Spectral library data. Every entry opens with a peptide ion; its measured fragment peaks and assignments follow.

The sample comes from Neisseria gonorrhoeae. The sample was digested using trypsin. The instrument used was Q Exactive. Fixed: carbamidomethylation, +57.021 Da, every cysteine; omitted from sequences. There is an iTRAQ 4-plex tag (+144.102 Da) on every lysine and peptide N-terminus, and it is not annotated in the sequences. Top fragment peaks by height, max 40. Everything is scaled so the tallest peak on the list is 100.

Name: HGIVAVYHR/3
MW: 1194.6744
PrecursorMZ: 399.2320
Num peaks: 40
110.072 83 H immonium
136.076 18 Y immonium
143.118 10
145.109 30 intact tag
159.092 8
163.120 23
175.119 55 y1
216.147 19
227.214 85
233.221 100
282.169 9 b1
291.215 52
295.150 12 y2-NH3
301.129 18 internal YH
303.164 8
312.177 20 y2
315.163 15
329.231 28
339.190 29 b2
348.236 17
402.245 9
404.300 18
424.279 47 a3
442.315 12
450.214 14
452.273 67 b3
475.242 47 y3
521.251 32
524.336 9
524.839 19
551.341 22 b4
574.309 29 y4
618.300 17
622.377 11 b5
645.346 31 y5
697.446 11
742.617 19
771.395 10
904.565 10
1192.773 44
Certainty: 99%

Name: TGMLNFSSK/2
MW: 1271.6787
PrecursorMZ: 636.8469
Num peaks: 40
110.072 31
145.109 31 intact tag
163.119 20
175.119 7
218.162 14 a1
228.183 7
229.208 57
231.215 69
233.222 78
244.178 7
246.158 10 b1
291.215 64 y1
303.178 8 b2
358.221 7
378.247 25 y2
390.284 15
406.224 22 a3
434.219 28 b3
454.315 41
461.325 13
462.232 10 internal LNFS
465.281 28 y3
547.304 15 b4
563.381 16
575.317 7
591.374 54
605.850 27
612.347 25 y4
661.348 20 b5
704.458 10
726.391 27 y5
742.784 7
808.413 7 b6
839.475 20 y6
1027.538 23 y8
1066.596 11
1111.587 14
1128.588 59
1254.661 14
1272.688 100 parent
Certainty: 99%

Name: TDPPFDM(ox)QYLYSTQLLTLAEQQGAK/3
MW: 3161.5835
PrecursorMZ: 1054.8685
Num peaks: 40
136.076 31 Y immonium
145.109 13 intact tag
163.118 19
229.208 26
231.214 36
291.215 46 y1
361.183 32 b2
362.253 12 y2
419.273 33 y3
457.207 10 internal DPPF
482.714 10
499.277 54
506.240 16
525.315 11
530.307 11 y4-NH3
547.332 10 y4
578.221 51
596.227 15
658.364 17 y5-NH3
675.389 11 y5
702.356 11 b5
743.000 10
743.147 18
782.310 60
804.430 32 y6
817.380 35 b6
875.471 51 y7
964.434 11 b7
981.457 12
988.560 19 y8
1060.506 30
1089.602 26 y9
1090.625 15
1092.475 52 b8
1159.572 10
1202.688 24 y10
1255.549 100 b9
1258.624 13
1368.623 41 b10
1806.811 26
Certainty: 99%